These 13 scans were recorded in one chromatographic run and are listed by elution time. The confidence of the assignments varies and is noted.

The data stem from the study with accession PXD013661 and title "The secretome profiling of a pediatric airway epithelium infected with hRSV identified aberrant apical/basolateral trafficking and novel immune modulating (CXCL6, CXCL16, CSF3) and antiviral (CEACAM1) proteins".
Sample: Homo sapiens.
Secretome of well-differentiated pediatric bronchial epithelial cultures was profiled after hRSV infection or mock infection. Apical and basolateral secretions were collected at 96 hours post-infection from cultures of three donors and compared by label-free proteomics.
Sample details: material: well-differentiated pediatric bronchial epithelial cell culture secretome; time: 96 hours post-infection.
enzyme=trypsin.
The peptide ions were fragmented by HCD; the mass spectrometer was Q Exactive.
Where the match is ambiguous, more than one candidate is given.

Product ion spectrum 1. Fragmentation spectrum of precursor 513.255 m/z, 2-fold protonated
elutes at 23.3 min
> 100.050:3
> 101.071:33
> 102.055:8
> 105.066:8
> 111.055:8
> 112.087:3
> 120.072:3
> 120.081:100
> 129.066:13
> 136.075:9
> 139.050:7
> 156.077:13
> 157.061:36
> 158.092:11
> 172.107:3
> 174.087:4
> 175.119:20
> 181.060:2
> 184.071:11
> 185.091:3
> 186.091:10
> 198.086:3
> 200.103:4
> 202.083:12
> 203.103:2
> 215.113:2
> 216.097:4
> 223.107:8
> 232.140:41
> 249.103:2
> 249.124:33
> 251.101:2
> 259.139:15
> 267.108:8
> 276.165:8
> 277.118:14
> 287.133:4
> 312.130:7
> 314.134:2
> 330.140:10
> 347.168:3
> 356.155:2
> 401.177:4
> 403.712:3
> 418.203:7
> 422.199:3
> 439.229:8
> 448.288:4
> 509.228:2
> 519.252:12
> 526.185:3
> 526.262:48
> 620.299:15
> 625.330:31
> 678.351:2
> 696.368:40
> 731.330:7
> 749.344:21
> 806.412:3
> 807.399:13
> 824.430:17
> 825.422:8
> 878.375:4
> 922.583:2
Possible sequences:
1) (cam)-GSQAVSYTR (70%)
Matched peaks: imm Q = 101.07 | imm R-17 = 112.09 | imm Y = 136.08 | y1-17 = 158.09 | a2 = 174.09 | y1 = 175.12 | b2-18 = 184.07 | b2 = 202.08 | y2-17 = 259.14 | y2 = 276.17 | internal SQA = 287.13 | b3-18 = 312.13 | b3 = 330.14 | b4 = 401.18 | y7-18^2 = 403.71 | y3-17 = 422.20 | y3 = 439.23 | y4 = 526.26 | y5 = 625.33 | y6-18 = 678.35 | y6 = 696.37 | y7-18 = 806.41 | y7-17 = 807.40 | y7 = 824.43

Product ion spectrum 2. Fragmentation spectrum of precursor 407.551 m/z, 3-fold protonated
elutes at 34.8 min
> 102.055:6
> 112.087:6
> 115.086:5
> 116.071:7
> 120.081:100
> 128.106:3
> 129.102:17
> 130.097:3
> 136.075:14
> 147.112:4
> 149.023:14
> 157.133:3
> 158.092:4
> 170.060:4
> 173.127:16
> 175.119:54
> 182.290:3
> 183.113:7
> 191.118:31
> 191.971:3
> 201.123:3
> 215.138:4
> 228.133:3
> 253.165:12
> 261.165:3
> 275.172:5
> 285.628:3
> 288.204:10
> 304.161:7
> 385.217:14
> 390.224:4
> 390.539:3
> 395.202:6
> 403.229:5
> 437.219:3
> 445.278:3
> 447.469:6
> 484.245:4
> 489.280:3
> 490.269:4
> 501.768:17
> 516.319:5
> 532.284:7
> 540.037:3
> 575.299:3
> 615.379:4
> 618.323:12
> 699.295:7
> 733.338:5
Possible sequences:
1) AFLRN(deam)SQVER (90%)
Calculated mass: 1219.6309 Da | Bonds covered: 7 of 9 | Species: Homo sapiens
Matched peaks: imm E = 102.06 | imm R-17 = 112.09 | imm F = 120.08 | y1-17 = 158.09 | y1 = 175.12 | a2 = 191.12 | internal QV = 228.13 | y2 = 304.16 | y3-18 = 385.22 | y3 = 403.23 | y8^2 = 501.77 | internal FLRN(deam) = 532.28 | y9^2 = 575.30 | y5 = 618.32 | y6 = 733.34

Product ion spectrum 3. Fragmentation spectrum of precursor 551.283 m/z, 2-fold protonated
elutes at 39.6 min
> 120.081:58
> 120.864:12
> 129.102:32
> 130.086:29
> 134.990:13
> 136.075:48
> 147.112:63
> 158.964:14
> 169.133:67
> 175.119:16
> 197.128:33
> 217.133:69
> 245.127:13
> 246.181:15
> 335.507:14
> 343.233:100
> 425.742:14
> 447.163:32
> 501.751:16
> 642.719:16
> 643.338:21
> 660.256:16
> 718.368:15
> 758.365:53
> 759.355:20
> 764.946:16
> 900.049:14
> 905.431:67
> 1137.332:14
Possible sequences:
1) VPFN(deam)GQDPVK (99%)
Calculated mass: 1100.5502 Da | Bonds covered: 7 of 9 | Species: Homo sapiens
Matched peaks: imm F = 120.08 | y1-18 = 129.10 | y1-17 = 130.09 | y1 = 147.11 | a2 = 169.13 | b2 = 197.13 | internal PF-28 = 217.13 | internal PF = 245.13 | y2 = 246.18 | y3 = 343.23 | y9^2 = 501.75 | y6 = 643.34 | internal PFN(deam)GQD = 660.26 | y7 = 758.37 | y8 = 905.43

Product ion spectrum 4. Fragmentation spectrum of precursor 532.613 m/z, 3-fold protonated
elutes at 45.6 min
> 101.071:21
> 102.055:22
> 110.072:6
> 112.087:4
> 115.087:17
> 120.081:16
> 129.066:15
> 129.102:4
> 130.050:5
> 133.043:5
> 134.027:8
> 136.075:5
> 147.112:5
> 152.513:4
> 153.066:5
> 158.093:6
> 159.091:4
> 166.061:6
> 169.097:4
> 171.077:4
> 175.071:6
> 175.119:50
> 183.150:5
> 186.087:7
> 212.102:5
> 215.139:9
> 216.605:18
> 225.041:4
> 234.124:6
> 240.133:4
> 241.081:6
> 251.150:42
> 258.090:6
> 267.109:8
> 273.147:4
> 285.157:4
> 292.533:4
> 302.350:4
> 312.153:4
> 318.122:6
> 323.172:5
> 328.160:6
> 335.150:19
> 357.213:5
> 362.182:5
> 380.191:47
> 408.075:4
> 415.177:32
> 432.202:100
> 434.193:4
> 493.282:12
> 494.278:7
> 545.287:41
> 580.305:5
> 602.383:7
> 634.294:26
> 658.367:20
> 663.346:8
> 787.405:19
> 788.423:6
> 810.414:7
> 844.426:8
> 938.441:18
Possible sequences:
1) LHELSTQEIIPC(cam)R (99%)
Calculated mass: 1594.8137 Da | Bonds covered: 10 of 12 | Species: Homo sapiens
Matched peaks: imm Q = 101.07 | imm E = 102.06 | imm H = 110.07 | imm R-17 = 112.09 | imm C(cam) = 133.04 | y1-17 = 158.09 | y1 = 175.12 | y3^2 = 216.61 | b2 = 251.15 | internal PC(cam) = 258.09 | internal HE = 267.11 | y4^2 = 273.15 | y2-17 = 318.12 | y2 = 335.15 | b3-18 = 362.18 | b3 = 380.19 | y3-17 = 415.18 | y3 = 432.20 | b4 = 493.28 | y4 = 545.29 | b5 = 580.31 | y5 = 658.37 | b6-18 = 663.35 | y6 = 787.41 | b8 = 938.44

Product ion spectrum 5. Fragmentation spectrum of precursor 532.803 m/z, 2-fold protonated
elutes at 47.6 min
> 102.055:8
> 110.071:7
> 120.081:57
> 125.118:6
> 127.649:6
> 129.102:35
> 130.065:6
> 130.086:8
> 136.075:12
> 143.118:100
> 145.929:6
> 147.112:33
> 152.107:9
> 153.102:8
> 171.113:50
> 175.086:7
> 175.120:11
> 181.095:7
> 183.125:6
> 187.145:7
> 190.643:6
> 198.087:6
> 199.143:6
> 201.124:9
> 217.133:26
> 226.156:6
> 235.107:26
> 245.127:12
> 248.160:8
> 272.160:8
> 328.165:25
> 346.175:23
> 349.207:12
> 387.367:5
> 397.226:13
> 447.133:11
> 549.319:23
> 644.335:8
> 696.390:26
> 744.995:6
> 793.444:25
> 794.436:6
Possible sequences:
1) GLTPFTVTTK (99%)
Calculated mass: 1063.5914 Da | Bonds covered: 7 of 9 | Species: Homo sapiens
Matched peaks: imm F = 120.08 | y1-18 = 129.10 | y1-17 = 130.09 | a2 = 143.12 | y1 = 147.11 | b2-18 = 153.10 | b2 = 171.11 | internal TV = 201.12 | internal PF-28 = 217.13 | internal PF = 245.13 | y2 = 248.16 | b3 = 272.16 | internal TPF-18 = 328.17 | internal TPF = 346.18 | y3 = 349.21 | y7^2 = 397.23 | y5 = 549.32 | y6 = 696.39 | y7 = 793.44

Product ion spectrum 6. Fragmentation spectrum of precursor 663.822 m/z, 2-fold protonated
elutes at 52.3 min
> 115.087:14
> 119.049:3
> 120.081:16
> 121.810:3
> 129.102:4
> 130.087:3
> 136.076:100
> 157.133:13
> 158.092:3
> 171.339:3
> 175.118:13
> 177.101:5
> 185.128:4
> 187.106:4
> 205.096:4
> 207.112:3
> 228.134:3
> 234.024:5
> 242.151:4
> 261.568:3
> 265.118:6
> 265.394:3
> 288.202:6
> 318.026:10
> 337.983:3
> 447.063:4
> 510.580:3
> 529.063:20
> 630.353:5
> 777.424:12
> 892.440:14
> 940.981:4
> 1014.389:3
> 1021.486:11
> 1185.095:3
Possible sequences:
1) AAYEDFN(deam)VQLR (55%)
2) AAYEDFNVQ(deam)LR (40%)
The peaks do not settle the modification site.
Species: Homo sapiens
Matched peaks (top candidate): a2 = 115.09 | imm F = 120.08 | imm Y = 136.08 | y1-17 = 158.09 | y1 = 175.12 | internal VQ = 228.13 | internal QL = 242.15 | y2 = 288.20 | y5 = 630.35 | y6 = 777.42 | y7 = 892.44 | y8 = 1021.49

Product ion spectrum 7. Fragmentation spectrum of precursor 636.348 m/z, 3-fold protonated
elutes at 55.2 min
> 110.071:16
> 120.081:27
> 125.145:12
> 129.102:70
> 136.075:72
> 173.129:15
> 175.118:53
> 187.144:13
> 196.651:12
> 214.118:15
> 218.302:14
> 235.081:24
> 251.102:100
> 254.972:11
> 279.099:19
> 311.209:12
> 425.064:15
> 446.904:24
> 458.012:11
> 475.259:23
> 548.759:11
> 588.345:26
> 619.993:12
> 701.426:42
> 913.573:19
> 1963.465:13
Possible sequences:
1) DYNVTAN(deam)SKLVIITAGAR (45%)
2) DYN(deam)VTANSKLVIITAGAR (45%)
Species: Homo sapiens
Matched peaks (top candidate): imm Y = 136.08 | y1 = 175.12 | internal NV = 214.12 | a2 = 251.10 | b2 = 279.10 | y5 = 475.26 | y6 = 588.35 | y7 = 701.43 | y9 = 913.57

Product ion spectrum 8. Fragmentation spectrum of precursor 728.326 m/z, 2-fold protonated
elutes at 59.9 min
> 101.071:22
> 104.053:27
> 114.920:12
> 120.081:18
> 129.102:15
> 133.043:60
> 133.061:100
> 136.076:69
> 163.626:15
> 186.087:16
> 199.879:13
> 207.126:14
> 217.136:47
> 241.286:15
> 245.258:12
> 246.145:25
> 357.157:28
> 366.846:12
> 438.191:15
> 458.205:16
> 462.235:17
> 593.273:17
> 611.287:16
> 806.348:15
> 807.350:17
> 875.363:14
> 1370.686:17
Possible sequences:
1) C(cam)PVTYGQC(cam)LMLN (90%)
Calculated mass: 1454.6356 Da | Bonds covered: 5 of 11 | Species: Homo sapiens
Matched peaks: imm Q = 101.07 | imm M = 104.05 | a1 = 133.04 | y1 = 133.06 | imm Y = 136.08 | internal GQ = 186.09 | y2 = 246.15 | b3 = 357.16 | b4 = 458.21 | b7 = 806.35

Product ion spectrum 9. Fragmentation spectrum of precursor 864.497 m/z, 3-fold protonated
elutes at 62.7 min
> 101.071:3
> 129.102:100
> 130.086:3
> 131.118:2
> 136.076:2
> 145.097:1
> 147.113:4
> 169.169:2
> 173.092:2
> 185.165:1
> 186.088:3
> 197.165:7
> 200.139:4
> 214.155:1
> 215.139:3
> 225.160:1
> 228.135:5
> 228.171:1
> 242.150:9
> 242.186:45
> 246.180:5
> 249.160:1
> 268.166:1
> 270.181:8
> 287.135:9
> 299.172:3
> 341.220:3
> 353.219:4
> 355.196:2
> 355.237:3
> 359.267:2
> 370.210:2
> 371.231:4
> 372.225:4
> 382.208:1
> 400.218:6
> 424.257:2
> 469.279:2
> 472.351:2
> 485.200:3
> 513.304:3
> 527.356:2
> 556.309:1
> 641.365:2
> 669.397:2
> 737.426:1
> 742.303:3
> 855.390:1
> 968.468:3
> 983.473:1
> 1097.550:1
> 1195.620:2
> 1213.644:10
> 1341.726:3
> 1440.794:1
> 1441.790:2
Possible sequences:
1) (cam)-VITANILQLQVKPSANDQELLVK (70%)
Matched peaks: imm Q = 101.07 | a1 = 129.10 | y1-17 = 130.09 | internal TA-28 = 145.10 | y1 = 147.11 | internal TA = 173.09 | internal AN = 186.09 | internal NI-28 = 200.14 | internal LQ-28 = 214.16 | internal IT = 215.14 | internal NI = 228.14 | y2-18 = 228.17 | internal LQ = 242.15 | a2 = 242.19 | y2 = 246.18 | b2 = 270.18 | internal TAN = 287.14 | internal ANI = 299.17 | internal NIL = 341.22 | b3-18 = 353.22 | internal ILQ = 355.24 | y3 = 359.27 | internal QLQ = 370.21 | b3 = 371.23 | internal ITAN = 400.22 | b4-18 = 424.26 | internal NILQ = 469.28 | y4 = 472.35 | internal PSAND = 485.20 | b5 = 556.31 | b6 = 669.40 | y11-18 = 1195.62 | y11 = 1213.64 | y12 = 1341.73 | y13 = 1440.79

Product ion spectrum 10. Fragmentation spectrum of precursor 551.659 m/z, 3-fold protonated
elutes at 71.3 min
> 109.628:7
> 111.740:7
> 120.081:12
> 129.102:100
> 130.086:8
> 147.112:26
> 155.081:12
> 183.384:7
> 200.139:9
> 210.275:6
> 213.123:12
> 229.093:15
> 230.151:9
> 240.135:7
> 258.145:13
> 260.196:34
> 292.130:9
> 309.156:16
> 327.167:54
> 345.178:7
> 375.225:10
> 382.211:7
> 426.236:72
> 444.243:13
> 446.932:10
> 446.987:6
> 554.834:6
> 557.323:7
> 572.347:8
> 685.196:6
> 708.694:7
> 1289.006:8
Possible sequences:
1) (cam)-VTSVIPGLNNIIDIK (75%)
Matched peaks: a1 = 129.10 | y1-17 = 130.09 | y1 = 147.11 | internal PG = 155.08 | internal NN = 229.09 | a2 = 230.15 | b2-18 = 240.14 | b2 = 258.15 | y2 = 260.20 | b3-18 = 327.17 | b3 = 345.18 | y3 = 375.23 | b4-18 = 426.24 | b4 = 444.24 | b5 = 557.32

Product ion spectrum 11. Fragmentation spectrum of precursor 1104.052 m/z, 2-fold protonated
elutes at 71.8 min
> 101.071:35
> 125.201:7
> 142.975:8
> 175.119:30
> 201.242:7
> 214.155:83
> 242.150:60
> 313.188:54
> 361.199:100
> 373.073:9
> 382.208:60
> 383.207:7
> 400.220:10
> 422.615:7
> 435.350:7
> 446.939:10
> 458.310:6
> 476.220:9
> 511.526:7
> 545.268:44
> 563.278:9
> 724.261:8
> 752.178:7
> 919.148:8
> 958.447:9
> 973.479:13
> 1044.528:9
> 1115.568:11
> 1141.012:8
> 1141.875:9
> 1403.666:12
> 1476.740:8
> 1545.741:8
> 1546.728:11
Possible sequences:
1) (cam)-ALASYVAAC(cam)QAAGVVIEDWR (75%)
Matched peaks: a1 = 101.07 | y1 = 175.12 | a2 = 214.16 | b2 = 242.15 | b3 = 313.19 | y2 = 361.20 | b4-18 = 382.21 | b4 = 400.22 | y3 = 476.22 | b5-18 = 545.27 | b5 = 563.28 | y9 = 1044.53 | y10 = 1115.57 | y12 = 1403.67 | y14 = 1545.74

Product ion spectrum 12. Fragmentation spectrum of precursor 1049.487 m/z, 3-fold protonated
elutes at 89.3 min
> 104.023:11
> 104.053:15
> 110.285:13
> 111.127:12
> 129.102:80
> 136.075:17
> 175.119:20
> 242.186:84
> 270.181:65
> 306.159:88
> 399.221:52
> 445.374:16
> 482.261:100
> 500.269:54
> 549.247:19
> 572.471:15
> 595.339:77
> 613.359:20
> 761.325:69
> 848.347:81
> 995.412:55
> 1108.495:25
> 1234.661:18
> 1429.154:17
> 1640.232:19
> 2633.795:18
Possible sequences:
1) (cam)-VIETLLMDTPSSYEAAMELFSPDQDMR (40%)
Matched peaks: imm M = 104.05 | a1 = 129.10 | imm Y = 136.08 | y1 = 175.12 | a2 = 242.19 | b2 = 270.18 | y2 = 306.16 | b3 = 399.22 | b4-18 = 482.26 | b4 = 500.27 | y4 = 549.25 | b5-18 = 595.34 | b5 = 613.36 | y6 = 761.33 | y7 = 848.35 | y8 = 995.41 | y9 = 1108.50

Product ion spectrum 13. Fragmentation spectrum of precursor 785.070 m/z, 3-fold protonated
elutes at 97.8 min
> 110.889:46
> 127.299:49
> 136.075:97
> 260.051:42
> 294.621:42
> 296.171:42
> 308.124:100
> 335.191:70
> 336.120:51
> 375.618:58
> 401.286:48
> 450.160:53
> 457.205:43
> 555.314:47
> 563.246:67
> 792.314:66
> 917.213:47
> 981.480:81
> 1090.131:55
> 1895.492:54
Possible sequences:
1) (cam)-DYNLNDILLQLGIEEAFTSK (40%)
Matched peaks: imm Y = 136.08 | a2 = 308.12 | y3 = 335.19 | b2 = 336.12 | b3 = 450.16 | internal NLND = 457.21 | b4 = 563.25 | b6 = 792.31 | y9 = 981.48